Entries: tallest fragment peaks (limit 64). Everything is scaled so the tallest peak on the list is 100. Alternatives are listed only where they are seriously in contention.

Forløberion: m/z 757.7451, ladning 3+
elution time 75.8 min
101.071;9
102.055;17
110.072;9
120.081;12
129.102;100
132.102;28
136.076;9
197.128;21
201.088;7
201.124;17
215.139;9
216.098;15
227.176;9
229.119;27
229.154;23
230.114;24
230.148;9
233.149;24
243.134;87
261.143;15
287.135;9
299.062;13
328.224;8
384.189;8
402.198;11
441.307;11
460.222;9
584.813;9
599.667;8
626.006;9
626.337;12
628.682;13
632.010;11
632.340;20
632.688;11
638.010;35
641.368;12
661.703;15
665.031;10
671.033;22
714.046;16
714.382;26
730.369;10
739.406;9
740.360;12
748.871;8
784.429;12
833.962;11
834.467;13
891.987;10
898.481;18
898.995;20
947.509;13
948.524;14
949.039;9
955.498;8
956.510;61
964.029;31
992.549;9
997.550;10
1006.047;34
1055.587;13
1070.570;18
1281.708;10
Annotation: 132.10 = y1; 261.14 = y2; 964.03 = y19^2+; 402.20 = b4; 584.81 = b11^2+; 1281.71 = b12; 641.37 = b12^2+; 891.99 = b18^2+; 956.51 = b19^2+; 1006.05 = b20^2+; 1070.57 = b21^2+; 243.13 = y2-H2O; 955.50 = y19-NH3^2+; 384.19 = b4-H2O; 947.51 = b19-H2O^2+; 997.55 = b20-NH3^2+; 230.11 = GTA internal; 102.06 = imm(E)
Best match: DTKGPEIRTGLIKGSGTAEVEL [0.90]
Calculated monoisotopic mass: 2270.2118 Da
Explained intensity: 36%
Cleavages seen: 8 of 21
Protein match: Pyruvate kinase PKM (PKM, P14618)
Protein positions: 113-134
Species: Homo sapiens
Neutral mass: 2270.213 Da

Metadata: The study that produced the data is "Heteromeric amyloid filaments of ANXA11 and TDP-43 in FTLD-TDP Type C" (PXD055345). This one is from Homo sapiens. Sample details: material: prefrontal cortex, sarkosyl-insoluble filament extract; clinical group: FTLD-TDP type C; extract: sarkosyl-insoluble, chymotrypsin digest; fraction: 3. Cleaved with chymotrypsin. MS instrument: Q Exactive Plus | fragmentation: HCD.